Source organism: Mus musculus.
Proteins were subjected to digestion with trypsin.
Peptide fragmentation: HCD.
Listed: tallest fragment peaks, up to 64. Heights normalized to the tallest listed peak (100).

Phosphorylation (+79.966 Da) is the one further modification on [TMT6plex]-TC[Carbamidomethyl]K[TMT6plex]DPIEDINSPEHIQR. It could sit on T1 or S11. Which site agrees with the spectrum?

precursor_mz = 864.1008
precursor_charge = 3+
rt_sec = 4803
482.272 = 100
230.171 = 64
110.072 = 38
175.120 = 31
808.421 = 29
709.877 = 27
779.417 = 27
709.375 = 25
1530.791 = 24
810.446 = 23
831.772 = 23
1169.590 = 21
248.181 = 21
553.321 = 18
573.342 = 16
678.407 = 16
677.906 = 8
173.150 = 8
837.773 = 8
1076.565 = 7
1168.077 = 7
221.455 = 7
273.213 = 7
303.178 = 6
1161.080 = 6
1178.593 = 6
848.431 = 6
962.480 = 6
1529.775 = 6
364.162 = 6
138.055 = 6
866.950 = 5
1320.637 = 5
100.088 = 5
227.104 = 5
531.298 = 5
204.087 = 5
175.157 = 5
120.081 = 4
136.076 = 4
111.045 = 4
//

The ions b_4++ at 482.272 and b_8++ at 709.375 fit S11 and not T1. S11 is the site: [TMT6plex]-TC[Carbamidomethyl]K[TMT6plex]DPIEDINS[Phospho]PEHIQR.

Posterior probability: 99%
Ions assigned: 482.272 (b_4++) | 230.171 (whole tag) | 110.072 (Imm-H) | 175.120 (y_1) | 709.877 (b_8++ M+1) | 779.417 (y_6) | 709.375 (b_8++) | 553.321 (y_4) | 303.178 (y_2) | 848.431 (y_7-H3PO4) | 962.480 (y_8-H3PO4) | 1529.775 (y_13-H3PO4) | 364.162 (PEH internal) | 227.104 (PE internal)